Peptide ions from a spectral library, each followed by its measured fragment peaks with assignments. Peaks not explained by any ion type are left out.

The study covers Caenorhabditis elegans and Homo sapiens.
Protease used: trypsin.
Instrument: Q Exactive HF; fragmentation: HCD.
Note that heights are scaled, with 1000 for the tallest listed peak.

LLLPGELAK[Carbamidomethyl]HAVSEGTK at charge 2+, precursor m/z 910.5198
{129.102, 128} y1-18
{147.112, 134} y1
{155.081, 90} int. PG
{159.076, 70} int. GT
{199.180, 572} a2
{227.175, 1000} b2
{284.123, 175} int. PGE
{305.181, 157} y3
{340.258, 110} b3
{397.207, 93} int. LPGE
{521.253, 207} y5
{620.325, 84} y6
{653.362, 91} int. PGELAK[Carbamidomethyl]
{691.358, 147} y7
{740.891, 603} y14^2
{797.426, 178} y15^2
{828.420, 232} y8
{1013.538, 137} y9
{1084.577, 120} y10
{1197.650, 103} y11
{1383.703, 76} y13
{1480.776, 386} y14
Certainty: 90%